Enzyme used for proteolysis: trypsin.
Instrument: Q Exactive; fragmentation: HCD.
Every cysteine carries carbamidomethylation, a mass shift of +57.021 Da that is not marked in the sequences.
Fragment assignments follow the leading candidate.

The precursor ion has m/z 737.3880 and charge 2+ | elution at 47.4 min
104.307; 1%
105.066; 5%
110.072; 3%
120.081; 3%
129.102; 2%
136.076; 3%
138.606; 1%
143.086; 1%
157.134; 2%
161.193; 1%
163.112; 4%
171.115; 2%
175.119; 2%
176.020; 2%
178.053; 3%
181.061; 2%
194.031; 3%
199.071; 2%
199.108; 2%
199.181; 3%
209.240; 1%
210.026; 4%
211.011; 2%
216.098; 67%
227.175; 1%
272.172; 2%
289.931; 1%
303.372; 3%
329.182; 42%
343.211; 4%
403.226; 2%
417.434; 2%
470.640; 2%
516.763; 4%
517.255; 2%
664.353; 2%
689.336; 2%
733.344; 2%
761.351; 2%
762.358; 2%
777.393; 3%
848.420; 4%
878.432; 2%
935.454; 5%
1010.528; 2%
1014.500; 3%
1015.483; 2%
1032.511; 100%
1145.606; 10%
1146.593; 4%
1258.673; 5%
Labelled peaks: y1 175.119, y2 272.172, y3 343.211, y7 777.393, y8 848.420, y9 935.454, y10 1032.511, y10^2 516.763, y11 1145.606, y12 1258.673, b2 216.098, b3 329.182, y6-NH3 689.336, y10-H2O 1014.500, y10-NH3 1015.483, b2-NH3 199.071, internal II-CO 199.181, internal II 227.175, immonium F 120.081
Peptide candidates:
* SQIIPSAASFEAPR	99%
Modifications: none
Molecular formula: C65H104N18O21
Intensity explained: 79%
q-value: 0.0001
Neutral mass: 1472.761 Da